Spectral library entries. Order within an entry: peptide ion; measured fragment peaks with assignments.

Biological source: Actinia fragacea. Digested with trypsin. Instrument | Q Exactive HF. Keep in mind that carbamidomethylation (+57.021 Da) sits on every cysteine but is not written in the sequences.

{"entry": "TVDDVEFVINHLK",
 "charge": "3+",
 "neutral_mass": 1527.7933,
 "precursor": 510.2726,
 "mz": [101.071, 102.055, 110.071, 120.081, 128.107, 129.102, 130.086, 136.075, 143.117, 147.112, 155.118, 159.091, 173.128, 175.119, 187.107, 187.143, 201.123, 203.065, 215.102, 229.117, 231.060, 251.149, 252.108, 260.196, 302.134, 330.129, 365.193, 376.184, 397.254, 431.176, 436.264, 459.171, 478.275, 577.341, 607.352, 624.380, 723.448, 870.516, 981.542, 999.559],
 "RelativeIntensity": [13, 8, 6, 29, 5, 14, 6, 7, 4, 9, 4, 5, 100, 4, 6, 4, 20, 5, 5, 7, 14, 4, 5, 5, 5, 18, 9, 3, 8, 4, 3, 7, 3, 3, 4, 25, 13, 22, 5, 16],
 "annotation": ["", "imm E", "imm H", "imm F", "", "y1-H2O", "y1-NH3", "", "", "y1", "", "", "a2", "", "int. VD-CO", "", "b2", "int. DD-CO", "int. VD", "int. VE", "int. DD", "int. HL", "int. NH", "y2", "", "int. VDD", "int. INH", "int. VEF", "y3", "b4", "", "int. DDVE", "int. INHL", "", "y5-NH3", "y5", "y6", "y7", "y8-H2O", "y8"]}
Match confidence: 0.99

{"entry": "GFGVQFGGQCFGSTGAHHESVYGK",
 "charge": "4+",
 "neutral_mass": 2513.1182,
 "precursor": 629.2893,
 "mz": [101.071, 110.071, 120.081, 129.102, 133.043, 136.075, 147.112, 159.091, 177.102, 199.180, 200.139, 204.134, 205.097, 243.108, 262.118, 280.110, 333.191, 361.186, 367.196, 390.176, 489.243, 542.760, 553.296, 593.284, 636.800, 643.271, 646.370, 656.304, 656.805, 665.310, 712.646, 736.303, 736.803, 738.844, 816.475, 818.859, 829.342, 829.844, 939.907, 1015.556],
 "RelativeIntensity": [23, 9, 100, 42, 22, 21, 17, 9, 44, 10, 16, 29, 27, 12, 31, 13, 21, 12, 27, 14, 11, 11, 10, 12, 16, 10, 9, 9, 10, 74, 9, 9, 13, 37, 11, 26, 13, 20, 9, 10],
 "annotation": ["imm Q", "imm H", "imm F", "y1-H2O", "imm C(cam)", "imm Y", "y1", "", "a2", "", "", "y2", "b2", "int. GGQ", "b3", "", "a4", "b4", "y3", "int. QFGG", "b5", "y10²⁺", "y5", "y11²⁺", "y12²⁺", "", "", "y13-H2O²⁺", "y13-H2O²⁺ isotope", "y13²⁺", "", "", "", "y14²⁺", "", "y15²⁺", "", "", "y18²⁺", ""]}
Match confidence: 0.99

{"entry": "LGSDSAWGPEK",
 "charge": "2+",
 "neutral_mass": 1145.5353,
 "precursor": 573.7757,
 "mz": [110.071, 120.081, 129.102, 130.086, 136.075, 143.117, 147.112, 152.070, 171.112, 175.118, 199.107, 199.180, 218.044, 235.071, 244.165, 246.156, 258.144, 260.196, 314.133, 373.206, 375.222, 399.222, 427.217, 430.228, 461.248, 472.275, 529.296, 555.312, 577.291, 616.306, 660.310, 661.313, 678.339, 687.340, 774.374, 825.406, 912.439, 938.420, 976.431, 1033.456],
 "RelativeIntensity": [39, 21, 70, 22, 32, 22, 60, 24, 58, 55, 19, 19, 17, 76, 21, 18, 19, 100, 99, 28, 45, 56, 56, 66, 19, 29, 42, 55, 19, 37, 22, 33, 24, 17, 33, 21, 57, 20, 35, 63],
 "annotation": ["", "", "y1-H2O", "y1-NH3", "", "a2", "y1", "", "b2", "", "", "", "", "", "", "", "b3", "", "", "y3", "", "", "", "y4", "", "", "", "", "", "y5", "", "", "", "y6", "y7", "", "", "", "y9", "y10"]}
Match confidence: 0.99

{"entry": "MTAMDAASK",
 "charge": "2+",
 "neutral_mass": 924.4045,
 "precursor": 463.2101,
 "mz": [104.053, 110.071, 112.076, 120.081, 129.102, 130.086, 136.075, 147.112, 160.079, 164.118, 173.092, 175.118, 203.102, 205.100, 209.139, 215.084, 233.095, 234.144, 237.134, 265.117, 286.121, 290.160, 305.181, 318.110, 345.213, 376.218, 384.186, 389.148, 491.245, 619.319, 622.283, 633.318, 690.354, 693.321, 739.302, 776.359, 789.422, 794.368, 797.484, 804.354],
 "RelativeIntensity": [82, 54, 8, 11, 31, 8, 26, 20, 89, 7, 7, 19, 8, 50, 59, 18, 21, 26, 29, 8, 14, 8, 19, 15, 7, 25, 17, 11, 26, 15, 41, 14, 100, 77, 8, 7, 31, 55, 7, 8],
 "annotation": ["imm M", "", "", "", "y1-H2O", "y1-NH3", "", "y1", "", "", "int. TA", "", "", "a2", "", "b2-H2O", "b2", "y2", "", "", "b3-H2O", "", "y3", "int. AMD", "", "y4", "", "int. AMDA", "y5", "", "y6", "", "", "y7", "", "y8-H2O", "", "y8", "", ""]}
Match confidence: 0.99

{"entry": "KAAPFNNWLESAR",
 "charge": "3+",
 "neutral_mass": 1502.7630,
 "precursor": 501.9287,
 "mz": [101.071, 102.055, 110.071, 120.081, 129.102, 130.065, 130.086, 136.075, 143.118, 147.112, 157.133, 159.091, 173.128, 175.118, 183.112, 183.149, 199.180, 201.123, 215.139, 221.127, 243.133, 260.196, 271.175, 320.170, 333.187, 338.181, 430.301, 444.219, 462.229, 515.295, 529.370, 575.312, 608.788, 629.340, 648.284, 726.353, 743.379, 761.392, 775.417, 1054.620],
 "RelativeIntensity": [12, 16, 40, 59, 45, 35, 18, 29, 9, 35, 11, 100, 17, 32, 15, 17, 13, 27, 15, 10, 11, 20, 18, 10, 33, 20, 11, 13, 97, 10, 11, 94, 9, 9, 9, 15, 23, 16, 9, 23],
 "annotation": ["", "imm E", "", "imm F", "", "", "", "", "", "", "", "imm W", "", "y1", "b2-NH3", "", "", "", "int. LE-CO", "", "int. LE", "", "b3", "", "y3", "", "", "y4-H2O", "y4", "b5", "", "y5", "y10-NH3²⁺", "b6", "", "b7-NH3", "b7", "y6", "", ""]}
Match confidence: 0.99